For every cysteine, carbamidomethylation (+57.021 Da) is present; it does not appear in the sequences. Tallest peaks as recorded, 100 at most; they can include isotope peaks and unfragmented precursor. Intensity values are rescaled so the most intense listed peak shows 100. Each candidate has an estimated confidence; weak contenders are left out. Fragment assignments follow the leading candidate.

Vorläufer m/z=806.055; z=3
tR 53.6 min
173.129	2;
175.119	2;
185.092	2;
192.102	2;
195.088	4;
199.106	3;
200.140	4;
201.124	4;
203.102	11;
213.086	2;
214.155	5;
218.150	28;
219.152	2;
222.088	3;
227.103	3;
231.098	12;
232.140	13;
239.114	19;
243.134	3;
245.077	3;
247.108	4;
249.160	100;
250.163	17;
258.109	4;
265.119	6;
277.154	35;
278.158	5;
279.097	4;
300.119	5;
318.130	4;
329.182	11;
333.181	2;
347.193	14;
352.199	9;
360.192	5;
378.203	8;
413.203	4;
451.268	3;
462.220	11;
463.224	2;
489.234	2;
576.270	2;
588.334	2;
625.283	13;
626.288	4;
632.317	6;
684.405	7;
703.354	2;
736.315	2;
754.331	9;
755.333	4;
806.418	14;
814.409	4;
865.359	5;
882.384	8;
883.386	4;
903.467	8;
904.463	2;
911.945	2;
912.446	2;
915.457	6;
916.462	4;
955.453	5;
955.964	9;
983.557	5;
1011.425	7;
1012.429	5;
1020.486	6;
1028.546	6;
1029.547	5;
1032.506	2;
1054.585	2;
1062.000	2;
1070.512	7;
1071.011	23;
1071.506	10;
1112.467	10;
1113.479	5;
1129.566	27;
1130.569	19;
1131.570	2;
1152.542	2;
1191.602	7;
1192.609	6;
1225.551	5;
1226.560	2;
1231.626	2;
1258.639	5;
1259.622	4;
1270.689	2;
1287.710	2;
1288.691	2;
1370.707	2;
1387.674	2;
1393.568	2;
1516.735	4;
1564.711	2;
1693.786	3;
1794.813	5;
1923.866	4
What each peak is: y2 +AK at 218.15 | y3 +E at 347.19 | y4 +D at 462.22 | y5 +Y at 625.28 | y6 +E at 754.33 | y7 +Q at 882.38 | y8 +E at 1011.43 | y9 +T at 1112.47 | y10 +I at 1225.55 | y16(2+) at 911.95 | y17(2+) +S at 955.45 | y19(2+) +TE at 1070.51 | b2 +LY at 277.15 | b3 +T at 378.20 | b11 at 1191.60 | y2-H2O at 200.14 | y2-NH3 at 201.12 | y3-H2O at 329.18 | y6-H2O at 736.32 | y7-NH3 at 865.36 | y19-NH3(2+) at 1062.00 | b3-H2O at 360.19 | b4-H2O at 489.23 | b5-H2O at 576.27 | a2 at 249.16 | internal TE-CO at 203.10 | internal TE-H2O at 213.09 | internal TE at 231.10 | internal DE at 245.08 | internal YT-H2O at 247.11 | internal EQ at 258.11 | internal YT at 265.12 | internal YD at 279.10 | internal TES-H2O at 300.12 | internal TES at 318.13 | y2 isotope at 219.15 | a2 isotope at 250.16 | b2 isotope at 278.16 | y4 isotope at 463.22 | y5 isotope at 626.29 | y6 isotope at 755.33 | y7 isotope at 883.39 | y16(2+) isotope at 912.45 | y8 isotope at 1012.43 | y9 isotope at 1113.48 | b11 isotope at 1192.61 | y10 isotope at 1226.56
Possible peptides:
#1 LYTESLVGRGDITEQEYDEAK [99%]
Modifications: none
Theoretical neutral mass: 2415.1442 Da
Bond coverage: 13 of 20
Residues the ladder does not order: L1-Y2, L6-D11, A20-K21
Looks chimeric with: THLVHDKLELTPEGTIWVDGR [z=3] - y1 at 175.12 | y2 at 232.14 | b2 at 239.11 | b3 at 352.20 | b4 at 451.27 | y5 at 632.32 | b6 at 703.35 | y8 at 903.47 | y9 at 1032.51 | y10 at 1129.57 | b11 at 1287.71

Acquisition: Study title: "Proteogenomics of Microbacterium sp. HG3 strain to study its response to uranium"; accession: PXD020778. Species: Microbacterium sp. Digested with trypsin. Instrument | Q Exactive HF.